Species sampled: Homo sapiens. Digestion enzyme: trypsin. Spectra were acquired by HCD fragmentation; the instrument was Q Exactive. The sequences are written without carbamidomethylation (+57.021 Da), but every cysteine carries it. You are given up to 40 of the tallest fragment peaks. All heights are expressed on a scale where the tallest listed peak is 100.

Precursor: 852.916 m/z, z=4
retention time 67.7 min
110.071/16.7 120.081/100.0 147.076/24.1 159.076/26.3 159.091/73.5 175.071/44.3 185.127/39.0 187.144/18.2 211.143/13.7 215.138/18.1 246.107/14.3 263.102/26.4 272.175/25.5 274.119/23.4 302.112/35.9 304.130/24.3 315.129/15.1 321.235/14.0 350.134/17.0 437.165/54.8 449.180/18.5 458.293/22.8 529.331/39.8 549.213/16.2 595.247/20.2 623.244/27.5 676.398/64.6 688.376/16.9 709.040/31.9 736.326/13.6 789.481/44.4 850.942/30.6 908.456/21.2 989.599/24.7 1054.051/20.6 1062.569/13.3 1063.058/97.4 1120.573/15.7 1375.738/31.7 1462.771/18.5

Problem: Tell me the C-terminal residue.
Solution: Arginine, symbol R.

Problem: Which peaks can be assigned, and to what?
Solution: 185.13 y1 +R[Label:13C(6)15N(4)] | 321.24 y2 +K[Label:13C(6)15N(2)] | 458.29 y3 +H | 529.33 y4 +A | 676.40 y5 +F | 789.48 y6 +L | 989.60 y8 +SL | 1375.74 y12 | 688.38 y12++ | 1462.77 y13 +S | 850.94 y15++ +HT | 908.46 y16++ +D | 1063.06 y19++ +PLV | 709.04 y19+++ | 1120.57 y20++ +D | 175.07 b2 +SS | 437.17 b4 +FD | 623.24 b5 +W | 736.33 b6 +L | 1054.05 y19-H2O++ | 304.13 b3-H2O | 147.08 a2 | 595.25 a5 | 159.08 TG internal | 187.14 LT-CO internal | 211.14 PL internal | 215.14 LT internal | 246.11 TGS internal | 263.10 FD internal | 274.12 DW-CO internal | 302.11 DW internal | 350.13 SFD internal | 449.18 FDW internal | 110.07 imm(H) | 120.08 imm(F) | 159.09 imm(W)

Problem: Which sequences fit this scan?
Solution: SSFDWLTGSSTDPLVDHTSPSSDSLLFAHK[Label:13C(6)15N(2)]R[Label:13C(6)15N(4)] (confidence 99%)